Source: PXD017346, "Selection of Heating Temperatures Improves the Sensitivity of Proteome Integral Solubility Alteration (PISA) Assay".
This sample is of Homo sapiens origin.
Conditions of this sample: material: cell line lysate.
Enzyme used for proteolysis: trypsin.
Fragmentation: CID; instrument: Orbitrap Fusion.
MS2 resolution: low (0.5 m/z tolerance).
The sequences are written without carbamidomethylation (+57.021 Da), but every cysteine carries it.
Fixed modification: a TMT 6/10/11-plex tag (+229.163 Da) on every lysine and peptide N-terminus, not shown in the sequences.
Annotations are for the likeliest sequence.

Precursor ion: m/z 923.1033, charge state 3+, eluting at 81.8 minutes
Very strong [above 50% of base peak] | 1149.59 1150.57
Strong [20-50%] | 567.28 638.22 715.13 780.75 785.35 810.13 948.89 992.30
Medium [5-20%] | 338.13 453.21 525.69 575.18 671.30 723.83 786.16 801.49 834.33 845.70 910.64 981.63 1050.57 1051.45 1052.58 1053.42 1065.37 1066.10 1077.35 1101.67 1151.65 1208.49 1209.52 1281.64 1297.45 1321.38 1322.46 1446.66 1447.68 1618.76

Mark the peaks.
338.13 [y2 +YR] | 453.21 [y3 +D] | 567.28 [y4 +N] | 638.22 [y5 +A] | 785.35 [y6 +F] | 1077.35 [y8 +EY] | 1208.49 [y9 +M] | 1321.38 [y10 +L] | 1618.76 [y13 +PSI] | 810.13 [y13^2] | 1050.57 [b7] | 525.69 [b7^2] | 1149.59 [b8 +V] | 1446.66 [b11 +PSI] | 723.83 [b11^2] | 780.75 [b12^2 +L] | 845.70 [b13^2 +M] | 910.64 [b14^2 +E] | 992.30 [b15^2 +Y] | 1065.37 [b16^2 +F] | 1297.45 [b20^2] | 715.13 [b11-H2O^2] | 786.16 [y6 iso1] | 1051.45 [b7 iso1] | 1150.57 [b8 iso1] | 1209.52 [y9 iso1] | 1322.46 [y10 iso1] | 1447.68 [b11 iso1]

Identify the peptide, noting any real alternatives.
CPTDFAEVPSILMEYFANDYR (prob. 99%)

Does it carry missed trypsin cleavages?
Missed cleavages: none.

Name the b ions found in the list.
b7, b8, b11, b12, b13, b14, b15, b16 and b20.